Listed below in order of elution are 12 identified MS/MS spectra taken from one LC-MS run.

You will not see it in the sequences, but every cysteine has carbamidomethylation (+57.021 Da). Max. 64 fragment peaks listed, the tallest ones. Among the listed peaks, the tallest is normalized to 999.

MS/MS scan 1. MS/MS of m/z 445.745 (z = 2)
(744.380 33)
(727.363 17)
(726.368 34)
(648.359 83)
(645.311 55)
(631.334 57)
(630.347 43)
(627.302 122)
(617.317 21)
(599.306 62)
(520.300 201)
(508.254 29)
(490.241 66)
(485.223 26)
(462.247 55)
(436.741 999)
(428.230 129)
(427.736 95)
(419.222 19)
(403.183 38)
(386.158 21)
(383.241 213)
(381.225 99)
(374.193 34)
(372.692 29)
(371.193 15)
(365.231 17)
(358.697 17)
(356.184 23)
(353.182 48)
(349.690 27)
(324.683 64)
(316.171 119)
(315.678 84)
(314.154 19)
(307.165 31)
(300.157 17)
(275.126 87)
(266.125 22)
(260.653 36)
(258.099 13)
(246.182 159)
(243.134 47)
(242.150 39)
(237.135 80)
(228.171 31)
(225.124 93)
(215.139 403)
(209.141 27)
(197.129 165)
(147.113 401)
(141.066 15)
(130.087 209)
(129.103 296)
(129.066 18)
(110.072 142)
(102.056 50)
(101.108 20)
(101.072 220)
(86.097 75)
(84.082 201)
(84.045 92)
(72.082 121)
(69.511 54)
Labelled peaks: 147.113 (y1 +K) | 246.182 (y2 +V) | 383.241 (y3 +H) | 520.300 (y4 +H) | 260.653 (y4^2+) | 648.359 (y5 +Q) | 324.683 (y5^2+) | 381.225 (y6^2+ +L) | 243.134 (b2 +EL) | 371.193 (b3 +Q) | 508.254 (b4 +H) | 645.311 (b5 +H) | 744.380 (b6 +V) | 372.692 (b6^2+) | 129.103 (y1-H2O) | 130.087 (y1-NH3) | 228.171 (y2-H2O) | 365.231 (y3-H2O) | 631.334 (y5-NH3) | 316.171 (y5-NH3^2+) | 225.124 (b2-H2O) | 353.182 (b3-H2O) | 490.241 (b4-H2O) | 627.302 (b5-H2O) | 314.154 (b5-H2O^2+) | 726.368 (b6-H2O) | 102.056 (a1) | 215.139 (a2) | 617.317 (a5) | 436.741 (prec-H2O^2+) | 209.141 (internal HV-CO) | 237.135 (internal HV) | 242.150 (internal LQ) | 266.125 (internal QH) | 275.126 (internal HH) | 374.193 (internal HHV) | 403.183 (internal QHH) | 72.082 (imm(V)) | 84.045 (imm(E-H2O)) | 84.082 (imm(K-NH3)) | 86.097 (imm(L/I)) | 101.072 (imm(Q)) | 101.108 (imm(K)) | 110.072 (imm(H))
Possible peptides:
1. ELQHHVK (99%)
Monoisotopic mass: 889.4770 Da
Explained intensity: 85%

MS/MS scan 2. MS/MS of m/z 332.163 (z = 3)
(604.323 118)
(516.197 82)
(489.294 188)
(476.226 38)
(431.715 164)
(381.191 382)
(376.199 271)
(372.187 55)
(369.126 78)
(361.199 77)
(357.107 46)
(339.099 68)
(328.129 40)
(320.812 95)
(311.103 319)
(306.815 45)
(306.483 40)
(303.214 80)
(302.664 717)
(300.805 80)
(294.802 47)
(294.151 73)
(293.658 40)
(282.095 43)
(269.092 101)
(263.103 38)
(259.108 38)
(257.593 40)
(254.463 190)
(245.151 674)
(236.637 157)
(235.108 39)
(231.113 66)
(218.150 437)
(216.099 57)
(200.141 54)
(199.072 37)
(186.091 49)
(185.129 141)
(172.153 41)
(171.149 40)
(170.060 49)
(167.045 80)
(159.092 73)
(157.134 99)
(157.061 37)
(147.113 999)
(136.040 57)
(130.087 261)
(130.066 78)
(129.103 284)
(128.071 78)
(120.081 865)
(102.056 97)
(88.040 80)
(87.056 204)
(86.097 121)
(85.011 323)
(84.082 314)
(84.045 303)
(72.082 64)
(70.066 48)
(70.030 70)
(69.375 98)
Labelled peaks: 147.113 (y1 +K) | 303.214 (y2 +R) | 489.294 (y3 +W) | 245.151 (y3^2+) | 604.323 (y4 +D) | 302.664 (y4^2+) | 376.199 (y5^2+ +F) | 129.103 (y1-H2O) | 130.087 (y1-NH3) | 236.637 (y3-NH3^2+) | 293.658 (y4-H2O^2+) | 294.151 (y4-NH3^2+) | 431.715 (y6-H2O^2+) | 87.056 (a1) | 216.099 (a2) | 235.108 (internal FD-CO) | 263.103 (internal FD) | 84.045 (imm(E-H2O)) | 84.082 (imm(K-NH3)) | 88.040 (imm(D)) | 102.056 (imm(E)) | 120.081 (imm(F)) | 159.092 (imm(W))
Possible peptides:
1. NEFDWRK (99%)
Monoisotopic mass: 993.4668 Da
Explained intensity: 61%

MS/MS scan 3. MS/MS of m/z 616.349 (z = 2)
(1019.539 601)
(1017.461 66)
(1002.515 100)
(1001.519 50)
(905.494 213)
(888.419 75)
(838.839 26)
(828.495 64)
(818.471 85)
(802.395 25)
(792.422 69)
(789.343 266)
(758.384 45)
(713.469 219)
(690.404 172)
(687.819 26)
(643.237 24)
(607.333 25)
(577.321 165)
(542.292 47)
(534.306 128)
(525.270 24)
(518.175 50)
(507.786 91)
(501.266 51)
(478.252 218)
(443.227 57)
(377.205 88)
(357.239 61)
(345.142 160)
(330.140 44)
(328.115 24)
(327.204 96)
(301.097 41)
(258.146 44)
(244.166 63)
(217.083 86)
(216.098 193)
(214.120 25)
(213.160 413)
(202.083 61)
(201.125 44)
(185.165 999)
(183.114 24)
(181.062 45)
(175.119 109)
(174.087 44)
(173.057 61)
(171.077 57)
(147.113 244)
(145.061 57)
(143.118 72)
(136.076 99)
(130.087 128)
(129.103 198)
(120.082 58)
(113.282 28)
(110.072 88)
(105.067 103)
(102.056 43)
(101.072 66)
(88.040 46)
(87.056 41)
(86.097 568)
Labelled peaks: 147.113 (y1 +K) | 377.205 (y3 +TE) | 478.252 (y4 +T) | 577.321 (y5 +V) | 690.404 (y6 +L) | 818.471 (y7 +Q) | 905.494 (y8 +S) | 1019.539 (y9 +N) | 213.160 (b2 +LV) | 327.204 (b3 +N) | 542.292 (b5 +SQ) | 129.103 (y1-H2O) | 130.087 (y1-NH3) | 258.146 (y2-H2O) | 1002.515 (y9-NH3) | 501.266 (y9-H2O^2+) | 525.270 (b5-NH3) | 185.165 (a2) | 174.087 (internal NS-CO) | 183.114 (internal VT-H2O) | 201.125 (internal VT) | 202.083 (internal NS) | 214.120 (internal VN) | 216.098 (internal SQ) | 330.140 (internal NSQ) | 443.227 (internal NSQL) | 86.097 (imm(L/I)) | 87.056 (imm(N)) | 101.072 (imm(Q)) | 102.056 (imm(E))
Possible peptides:
1. LVNSQLVTTEK (99%)
Monoisotopic mass: 1230.6820 Da
Explained intensity: 67%

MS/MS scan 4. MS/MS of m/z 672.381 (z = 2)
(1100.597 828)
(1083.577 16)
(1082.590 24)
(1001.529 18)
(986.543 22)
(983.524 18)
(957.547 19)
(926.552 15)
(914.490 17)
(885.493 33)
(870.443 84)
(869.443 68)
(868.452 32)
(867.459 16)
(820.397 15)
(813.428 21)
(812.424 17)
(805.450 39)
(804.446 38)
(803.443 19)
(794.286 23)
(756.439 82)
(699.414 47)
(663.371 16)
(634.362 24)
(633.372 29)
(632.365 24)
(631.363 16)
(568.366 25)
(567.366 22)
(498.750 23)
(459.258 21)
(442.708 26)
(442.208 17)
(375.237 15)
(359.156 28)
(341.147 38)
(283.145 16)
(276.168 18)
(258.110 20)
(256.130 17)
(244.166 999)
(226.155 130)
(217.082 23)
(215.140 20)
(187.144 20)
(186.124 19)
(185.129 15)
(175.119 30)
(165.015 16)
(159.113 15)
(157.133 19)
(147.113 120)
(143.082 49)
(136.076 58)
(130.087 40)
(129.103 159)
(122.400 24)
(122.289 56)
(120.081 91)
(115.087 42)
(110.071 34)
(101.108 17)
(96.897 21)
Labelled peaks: 147.113 (y1 +K) | 244.166 (y2 +P) | 957.547 (y8) | 1100.597 (b10) | 129.103 (y1-H2O) | 130.087 (y1-NH3) | 226.155 (y2-H2O) | 256.130 (b3-H2O) | 1082.590 (b10-H2O) | 1083.577 (b10-NH3) | 159.113 (a2) | 663.371 (prec-H2O^2+) | 101.108 (imm(K))
Possible peptides:
1. VSSLIERISDPK (90%)
Monoisotopic mass: 1342.7456 Da
Explained intensity: 61%

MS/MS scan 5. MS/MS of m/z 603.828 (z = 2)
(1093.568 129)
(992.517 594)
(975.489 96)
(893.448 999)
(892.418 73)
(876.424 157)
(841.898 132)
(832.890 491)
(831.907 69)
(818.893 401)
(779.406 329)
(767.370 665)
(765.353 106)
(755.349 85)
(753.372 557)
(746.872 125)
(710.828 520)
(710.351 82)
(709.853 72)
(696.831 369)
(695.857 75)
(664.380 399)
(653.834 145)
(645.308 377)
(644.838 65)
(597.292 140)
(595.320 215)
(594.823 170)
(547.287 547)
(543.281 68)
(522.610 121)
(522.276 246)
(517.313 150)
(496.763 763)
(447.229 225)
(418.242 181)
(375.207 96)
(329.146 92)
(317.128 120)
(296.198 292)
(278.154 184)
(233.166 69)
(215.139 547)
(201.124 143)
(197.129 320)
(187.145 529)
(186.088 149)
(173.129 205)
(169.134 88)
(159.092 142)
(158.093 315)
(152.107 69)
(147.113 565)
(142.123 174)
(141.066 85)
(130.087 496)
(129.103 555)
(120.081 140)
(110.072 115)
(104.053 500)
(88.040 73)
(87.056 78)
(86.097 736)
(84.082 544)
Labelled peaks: 147.113 (y1 +K) | 418.242 (y3 +RD) | 517.313 (y4 +V) | 664.380 (y5 +F) | 779.406 (y6 +D) | 893.448 (y7 +N) | 447.229 (y7^2+) | 992.517 (y8 +V) | 496.763 (y8^2+) | 1093.568 (y9 +T) | 547.287 (y9^2+) | 215.139 (b2 +LT) | 543.281 (b5 +VND) | 129.103 (y1-H2O) | 130.087 (y1-NH3) | 876.424 (y7-NH3) | 975.489 (y8-NH3) | 197.129 (b2-H2O) | 296.198 (b3-H2O) | 187.145 (a2) | 594.823 (prec-H2O^2+) | 595.320 (prec-NH3^2+) | 173.129 (internal TV-CO) | 201.124 (internal TV) | 329.146 (internal VND) | 84.082 (imm(K-NH3)) | 86.097 (imm(L/I)) | 87.056 (imm(N)) | 88.040 (imm(D)) | 120.081 (imm(F))
Possible peptides:
1. LTVNDFVRDK (99%)
Monoisotopic mass: 1205.6404 Da
Explained intensity: 60%

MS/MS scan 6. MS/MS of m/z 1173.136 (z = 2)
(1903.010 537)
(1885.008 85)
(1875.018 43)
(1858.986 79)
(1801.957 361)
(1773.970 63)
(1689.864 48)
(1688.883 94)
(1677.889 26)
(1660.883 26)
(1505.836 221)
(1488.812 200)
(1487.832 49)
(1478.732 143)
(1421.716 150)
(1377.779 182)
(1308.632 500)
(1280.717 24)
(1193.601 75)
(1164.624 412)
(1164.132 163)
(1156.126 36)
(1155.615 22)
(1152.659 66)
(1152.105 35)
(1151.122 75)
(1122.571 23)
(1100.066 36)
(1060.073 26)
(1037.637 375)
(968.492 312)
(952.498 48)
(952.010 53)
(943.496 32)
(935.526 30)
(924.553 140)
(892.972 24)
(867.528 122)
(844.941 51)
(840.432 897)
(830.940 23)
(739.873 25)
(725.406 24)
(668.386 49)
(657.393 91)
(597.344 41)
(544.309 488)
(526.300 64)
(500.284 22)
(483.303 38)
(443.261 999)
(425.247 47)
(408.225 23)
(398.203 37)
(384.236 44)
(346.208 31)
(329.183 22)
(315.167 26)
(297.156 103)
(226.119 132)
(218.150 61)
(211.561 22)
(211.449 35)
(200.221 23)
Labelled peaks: 218.150 (y2 +AK) | 346.208 (y3 +Q) | 443.261 (y4 +P) | 544.309 (y5 +T) | 657.393 (y6 +I) | 867.528 (y8 +PL) | 924.553 (y9 +G) | 1037.637 (y10 +L) | 1152.659 (y11 +D) | 1280.717 (y13 +GA) | 1377.779 (y14 +P) | 1505.836 (y15 +Q) | 1677.889 (y17 +GD) | 384.236 (b3 +NLR) | 483.303 (b4 +V) | 597.344 (b5 +N) | 668.386 (b6 +A) | 725.406 (b7 +G) | 840.432 (b8 +D) | 968.492 (b9 +Q) | 1122.571 (b11 +PG) | 1193.601 (b12 +A) | 1308.632 (b13 +D) | 1421.716 (b14 +L) | 1478.732 (b15 +G) | 739.873 (b15^2+) | 1688.883 (b17 +PL) | 844.941 (b17^2+) | 1801.957 (b18 +I) | 1903.010 (b19 +T) | 952.010 (b19^2+) | 329.183 (y3-NH3) | 526.300 (y5-H2O) | 1487.832 (y15-H2O) | 1488.812 (y15-NH3) | 830.940 (y17-NH3^2+) | 892.972 (b18-NH3^2+) | 1885.008 (b19-H2O) | 943.496 (b19-NH3^2+) | 1660.883 (a17) | 1773.970 (a18) | 1875.018 (a19) | 1164.132 (prec-H2O^2+) | 1164.624 (prec-NH3^2+) | 226.119 (internal QP) | 297.156 (internal PQA) | 398.203 (internal TPQA)
Possible peptides:
1. NLRVNAGDQPGADLGPLITPQAK (99%)
Monoisotopic mass: 2344.2499 Da
Explained intensity: 92%

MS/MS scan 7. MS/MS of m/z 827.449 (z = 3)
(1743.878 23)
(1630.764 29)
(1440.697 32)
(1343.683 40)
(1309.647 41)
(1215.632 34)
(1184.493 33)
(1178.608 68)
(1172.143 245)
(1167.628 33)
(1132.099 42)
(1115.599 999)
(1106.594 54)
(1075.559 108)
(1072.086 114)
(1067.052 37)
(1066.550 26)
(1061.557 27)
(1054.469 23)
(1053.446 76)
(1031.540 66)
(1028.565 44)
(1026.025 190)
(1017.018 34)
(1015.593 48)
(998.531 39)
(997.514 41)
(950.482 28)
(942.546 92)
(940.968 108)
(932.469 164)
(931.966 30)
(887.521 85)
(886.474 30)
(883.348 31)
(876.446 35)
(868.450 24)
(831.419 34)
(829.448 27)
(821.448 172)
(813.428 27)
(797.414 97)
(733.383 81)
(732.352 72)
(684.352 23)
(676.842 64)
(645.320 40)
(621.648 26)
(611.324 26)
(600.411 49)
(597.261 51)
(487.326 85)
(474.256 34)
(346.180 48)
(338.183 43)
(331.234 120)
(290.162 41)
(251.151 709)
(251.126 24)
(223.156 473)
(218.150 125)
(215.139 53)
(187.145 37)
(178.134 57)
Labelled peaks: 218.150 (y2 +AK) | 331.234 (y3 +L) | 487.326 (y5 +GV) | 600.411 (y6 +I) | 887.521 (y9 +GTE) | 1015.593 (y10 +Q) | 829.448 (y15^2+) | 942.546 (y17^2+ +LL) | 1028.565 (y19^2+ +GD) | 1072.086 (y20^2+ +S) | 1115.599 (y21^2+ +S) | 1172.143 (y22^2+ +L) | 251.151 (b2 +HL) | 338.183 (b3 +S) | 597.261 (b6 +SGD) | 611.324 (b11^2+) | 676.842 (b12^2+ +M) | 733.383 (b13^2+ +L) | 797.414 (b14^2+ +Q) | 876.446 (b16^2+ +GT) | 940.968 (b17^2+ +E) | 997.514 (b18^2+ +I) | 1026.025 (b19^2+ +G) | 1075.559 (b20^2+ +V) | 1132.099 (b21^2+ +L) | 1167.628 (b22^2+ +A) | 1106.594 (y21-H2O^2+) | 931.966 (b17-H2O^2+) | 1017.018 (b19-H2O^2+) | 1066.550 (b20-H2O^2+) | 1067.052 (b20-NH3^2+) | 223.156 (a2) | 821.448 (prec-H2O^3+)
Possible peptides:
1. HLSSGDLLRQNMLQGTEIGVLAK (99%)
Monoisotopic mass: 2479.3217 Da
Explained intensity: 77%
Probably mixed in: TLMMFVTVSGNPTEK (2+, m/z 827.91): 215.139 (b2) | 346.180 (b3) | 474.256 (y4) | 645.320 (y6) | 732.352 (y7) | 831.419 (y8) | 932.469 (y9) | 1031.540 (y10) | 1178.608 (y11) | 1309.647 (y12) | 1440.697 (y13)

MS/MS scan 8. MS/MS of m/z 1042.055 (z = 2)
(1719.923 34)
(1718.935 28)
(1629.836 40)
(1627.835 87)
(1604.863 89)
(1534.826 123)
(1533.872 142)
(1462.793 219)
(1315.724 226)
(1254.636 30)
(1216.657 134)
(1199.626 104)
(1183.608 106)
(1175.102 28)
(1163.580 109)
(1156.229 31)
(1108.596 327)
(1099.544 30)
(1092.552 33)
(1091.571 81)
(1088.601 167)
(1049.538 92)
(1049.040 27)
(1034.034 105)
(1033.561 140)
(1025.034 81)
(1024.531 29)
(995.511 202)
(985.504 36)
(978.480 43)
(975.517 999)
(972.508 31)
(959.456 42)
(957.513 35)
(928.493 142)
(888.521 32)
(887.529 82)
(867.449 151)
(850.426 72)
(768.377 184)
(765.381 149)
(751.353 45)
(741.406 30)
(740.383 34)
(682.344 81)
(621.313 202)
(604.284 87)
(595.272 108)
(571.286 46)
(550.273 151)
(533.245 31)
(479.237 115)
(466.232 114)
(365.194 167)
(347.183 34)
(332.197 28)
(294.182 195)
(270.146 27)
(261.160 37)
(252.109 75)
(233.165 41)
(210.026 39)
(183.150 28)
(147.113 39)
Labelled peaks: 147.113 (y1 +K) | 294.182 (y2 +F) | 466.232 (y4 +GD) | 595.272 (y5 +E) | 765.381 (y7 +GL) | 975.517 (y9 +PI) | 1088.601 (y10 +I) | 1216.657 (y11 +Q) | 1315.724 (y12 +V) | 1462.793 (y13 +F) | 1604.863 (y15 +AA) | 1718.935 (y16 +N) | 928.493 (y17^2+ +H) | 985.504 (y18^2+ +N) | 365.194 (b3 +LNH) | 479.237 (b4 +N) | 550.273 (b5 +A) | 621.313 (b6 +A) | 768.377 (b7 +F) | 867.449 (b8 +V) | 995.511 (b9 +Q) | 1108.596 (b10 +I) | 957.513 (y9-H2O) | 1199.626 (y11-NH3) | 347.183 (b3-H2O) | 533.245 (b5-NH3) | 604.284 (b6-NH3) | 751.353 (b7-NH3) | 850.426 (b8-NH3) | 978.480 (b9-NH3) | 1091.571 (b10-NH3) | 740.383 (a7) | 252.109 (internal NH) | 1719.923 (y16 isotope)
Possible peptides:
1. LNHNAAFVQIPIGLEGDFK (99%)
Monoisotopic mass: 2082.0898 Da
Explained intensity: 73%

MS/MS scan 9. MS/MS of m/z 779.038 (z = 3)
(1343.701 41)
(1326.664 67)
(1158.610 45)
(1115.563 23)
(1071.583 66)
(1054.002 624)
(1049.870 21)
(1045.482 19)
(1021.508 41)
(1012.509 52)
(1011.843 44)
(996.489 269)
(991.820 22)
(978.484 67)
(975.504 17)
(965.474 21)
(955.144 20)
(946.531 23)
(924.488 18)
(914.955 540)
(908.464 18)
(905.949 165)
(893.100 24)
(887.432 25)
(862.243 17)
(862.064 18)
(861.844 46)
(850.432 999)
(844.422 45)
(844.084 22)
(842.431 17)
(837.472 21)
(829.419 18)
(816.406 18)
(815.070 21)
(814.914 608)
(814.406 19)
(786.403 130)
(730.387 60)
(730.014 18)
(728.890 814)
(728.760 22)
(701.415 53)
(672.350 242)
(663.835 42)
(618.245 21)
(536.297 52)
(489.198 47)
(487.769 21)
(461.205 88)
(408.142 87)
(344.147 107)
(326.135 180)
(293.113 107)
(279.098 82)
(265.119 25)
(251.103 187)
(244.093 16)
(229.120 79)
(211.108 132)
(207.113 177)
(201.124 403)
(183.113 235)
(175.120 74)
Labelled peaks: 175.120 (y1 +R) | 701.415 (y5) | 1343.701 (y10) | 672.350 (y10^2+) | 728.890 (y11^2+ +I) | 786.403 (y12^2+ +D) | 814.914 (y13^2+ +G) | 850.432 (y14^2+ +A) | 914.955 (y15^2+ +E) | 996.489 (y16^2+ +Y) | 1054.002 (y17^2+ +D) | 229.120 (b2 +EV) | 344.147 (b3 +D) | 1326.664 (y10-NH3) | 663.835 (y10-NH3^2+) | 905.949 (y15-H2O^2+) | 1045.482 (y17-NH3^2+) | 211.108 (b2-H2O) | 326.135 (b3-H2O) | 489.198 (b4-H2O) | 618.245 (b5-H2O) | 201.124 (a2) | 244.093 (internal AGD) | 251.103 (internal DY-CO) | 265.119 (internal YE-CO) | 279.098 (internal DY) | 293.113 (internal YE) | 408.142 (internal DYE)
Possible peptides:
1. EVDYEAGDIPTEWEAWIRR (99%)
Monoisotopic mass: 2334.0917 Da
Explained intensity: 81%

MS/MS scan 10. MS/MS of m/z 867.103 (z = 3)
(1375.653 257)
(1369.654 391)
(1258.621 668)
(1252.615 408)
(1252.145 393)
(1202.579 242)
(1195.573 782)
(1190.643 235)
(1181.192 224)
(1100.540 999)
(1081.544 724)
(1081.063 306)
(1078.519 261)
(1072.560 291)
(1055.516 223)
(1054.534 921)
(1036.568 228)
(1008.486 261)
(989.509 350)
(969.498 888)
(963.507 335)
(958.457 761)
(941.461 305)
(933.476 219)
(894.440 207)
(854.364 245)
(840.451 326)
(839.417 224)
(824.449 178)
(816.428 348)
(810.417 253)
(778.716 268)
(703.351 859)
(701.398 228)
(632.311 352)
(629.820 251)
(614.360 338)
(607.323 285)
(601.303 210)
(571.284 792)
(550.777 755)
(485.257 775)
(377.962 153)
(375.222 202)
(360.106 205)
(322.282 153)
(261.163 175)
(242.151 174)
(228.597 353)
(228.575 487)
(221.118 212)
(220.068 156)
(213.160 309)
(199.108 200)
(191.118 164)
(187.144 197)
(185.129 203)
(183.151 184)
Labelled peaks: 375.222 (y3 +LDK) | 941.461 (y8) | 1054.534 (y9 +L) | 601.303 (y10^2+ +F) | 1258.621 (y11 +G) | 629.820 (y11^2+) | 614.360 (b6) | 840.451 (b8 +PE) | 969.498 (b9 +E) | 485.257 (b9^2+) | 1100.540 (b10 +M) | 550.777 (b10^2+) | 607.323 (b11^2+ +L) | 1369.654 (y12-NH3)
Possible peptides:
1. SLRAVSPEEMLQGFLNNNSHLDK (90%)
Monoisotopic mass: 2598.2860 Da
Explained intensity: 35%

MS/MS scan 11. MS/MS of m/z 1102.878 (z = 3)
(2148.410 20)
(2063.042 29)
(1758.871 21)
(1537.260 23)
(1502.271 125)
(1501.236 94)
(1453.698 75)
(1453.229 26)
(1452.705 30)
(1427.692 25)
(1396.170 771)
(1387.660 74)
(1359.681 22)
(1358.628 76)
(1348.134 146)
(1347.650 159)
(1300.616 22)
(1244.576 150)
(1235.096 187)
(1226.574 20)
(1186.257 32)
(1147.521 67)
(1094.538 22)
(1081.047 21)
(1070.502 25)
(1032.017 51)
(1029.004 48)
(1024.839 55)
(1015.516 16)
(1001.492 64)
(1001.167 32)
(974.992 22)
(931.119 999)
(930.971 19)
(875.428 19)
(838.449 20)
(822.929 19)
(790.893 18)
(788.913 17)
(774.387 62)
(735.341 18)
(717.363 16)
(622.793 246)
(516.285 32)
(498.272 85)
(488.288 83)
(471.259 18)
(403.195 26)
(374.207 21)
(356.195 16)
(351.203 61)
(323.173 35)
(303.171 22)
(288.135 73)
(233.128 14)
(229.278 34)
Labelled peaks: 1147.521 (y9) | 1244.576 (y10 +P) | 622.793 (y10^2+) | 1358.628 (y11 +N) | 1029.004 (y18^2+) | 1235.096 (y21^2+ +PWE) | 1347.650 (y23^2+ +PQ) | 1396.170 (y24^2+ +P) | 1501.236 (y26^2+ +PL) | 1001.167 (y26^3+) | 1024.839 (y27^3+ +A) | 403.195 (b4) | 516.285 (b5 +L) | 838.449 (b8 +PPQ) | 974.992 (b18^2+) | 2063.042 (b19 +N) | 1032.017 (b19^2+) | 1452.705 (b26^2+) | 1226.574 (y10-H2O) | 1453.698 (y12-H2O) | 1387.660 (y24-NH3^2+) | 288.135 (b3-H2O) | 498.272 (b5-H2O) | 488.288 (a5) | 323.173 (internal PPQ)
Possible peptides:
1. FSAPLPPQPWEGVRDASINPPMCLQDVER (90%)
Monoisotopic mass: 3305.5962 Da
Explained intensity: 56%

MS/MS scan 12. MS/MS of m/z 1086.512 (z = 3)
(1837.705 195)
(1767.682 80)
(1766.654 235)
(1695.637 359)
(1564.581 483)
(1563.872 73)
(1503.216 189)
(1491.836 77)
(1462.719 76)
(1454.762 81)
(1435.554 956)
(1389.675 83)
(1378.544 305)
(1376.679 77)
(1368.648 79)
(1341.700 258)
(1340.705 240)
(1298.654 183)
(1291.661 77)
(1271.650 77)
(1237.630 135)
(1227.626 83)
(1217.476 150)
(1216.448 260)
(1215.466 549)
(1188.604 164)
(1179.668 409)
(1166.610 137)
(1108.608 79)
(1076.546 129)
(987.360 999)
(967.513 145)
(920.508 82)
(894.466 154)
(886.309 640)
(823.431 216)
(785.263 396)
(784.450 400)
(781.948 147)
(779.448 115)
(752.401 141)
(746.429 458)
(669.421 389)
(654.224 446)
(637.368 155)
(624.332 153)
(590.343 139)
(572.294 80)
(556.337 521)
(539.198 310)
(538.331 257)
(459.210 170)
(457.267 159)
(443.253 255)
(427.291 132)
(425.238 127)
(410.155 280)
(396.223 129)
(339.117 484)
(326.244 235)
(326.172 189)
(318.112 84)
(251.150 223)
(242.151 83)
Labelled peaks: 1695.637 (y14) | 1837.705 (y16 +AA) | 326.244 (b3 +VII) | 427.291 (b4 +T) | 556.337 (b5 +E) | 669.421 (b6 +I) | 784.450 (b7 +D) | 1108.608 (b10 +PIN) | 1179.668 (b11 +A) | 1491.836 (b14 +LQA) | 538.331 (b5-H2O) | 326.172 (internal IDP) | 396.223 (internal PINA) | 457.267 (internal IITE) | 459.210 (internal TEID) | 637.368 (internal PINALQ)
Possible peptides:
1. VIITEIDPINALQAAM[Oxidation]EGYEVTTM[Oxidation]DEACK (90%)
Monoisotopic mass: 3256.5189 Da
Explained intensity: 25%

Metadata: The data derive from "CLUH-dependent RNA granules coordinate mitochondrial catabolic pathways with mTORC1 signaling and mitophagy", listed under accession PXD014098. organism=Mus musculus. The study asks how the mRNA-binding protein CLUH organises mitochondrial metabolism in liver cells in response to nutrients. Label-free proteomics compared primary hepatocytes from liver-specific Cluh knockout mice and wild-type littermates, under basal glucose-rich medium and after 2 h of HBSS starvation. The digesting enzyme was trypsin. Fragmentation: HCD; instrument: Q Exactive.